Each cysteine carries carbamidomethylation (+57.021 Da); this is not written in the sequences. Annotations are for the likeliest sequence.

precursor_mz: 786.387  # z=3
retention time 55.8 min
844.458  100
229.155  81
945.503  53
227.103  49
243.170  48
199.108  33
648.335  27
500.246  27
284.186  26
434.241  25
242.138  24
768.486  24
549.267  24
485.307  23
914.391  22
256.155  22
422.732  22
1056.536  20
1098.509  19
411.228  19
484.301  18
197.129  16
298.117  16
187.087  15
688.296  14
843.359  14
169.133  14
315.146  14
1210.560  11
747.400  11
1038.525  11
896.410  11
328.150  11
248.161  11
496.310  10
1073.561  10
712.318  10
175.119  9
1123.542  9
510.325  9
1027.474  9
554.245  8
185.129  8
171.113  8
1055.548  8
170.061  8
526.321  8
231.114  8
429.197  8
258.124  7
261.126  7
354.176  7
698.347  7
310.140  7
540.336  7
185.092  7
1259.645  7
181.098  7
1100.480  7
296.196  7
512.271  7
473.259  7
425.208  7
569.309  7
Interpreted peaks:
y2 +TK	248.161
y3 +W	434.241
y4 +D	549.267
y5 +V	648.335
y6 +V	747.400
y7 +P	844.458
y7^2	422.732
y8 +T	945.503
y8^2	473.259
y9 +Q	1073.561
y10 +W	1259.645
b2 +LA	185.129
b4 +PE	411.228
b10	1027.474
b11 +A	1098.509
y9-H2O	1055.548
y9-NH3	1056.536
internal-PVV	296.196
internal-EPT-H2O	310.140
internal-EPT	328.150
internal-PTET	429.197
internal-PEPTE	554.245
internal-PVVDWT	698.347
Putative peptide: LAPEPTETGMAWQTPVVDWTK
Estimated probability: 99%
Molecular formula: C107H161N25O33S | Share of listed intensity explained: 39% | Taxon: Myxococcus xanthus | Precursor neutral mass: 2356.139 Da | Residues whose order the peaks leave open: L1-A2, P3-E4, P5-M10, T20-K21

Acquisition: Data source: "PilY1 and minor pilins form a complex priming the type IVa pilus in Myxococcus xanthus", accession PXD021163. The sample under study is from Myxococcus xanthus DK 1622. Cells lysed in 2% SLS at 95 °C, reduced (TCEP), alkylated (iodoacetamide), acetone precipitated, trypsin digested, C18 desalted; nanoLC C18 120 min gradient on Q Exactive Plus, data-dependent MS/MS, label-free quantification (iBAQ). Conditions of this sample: strain: DK1622 derivative. The digestion used trypsin.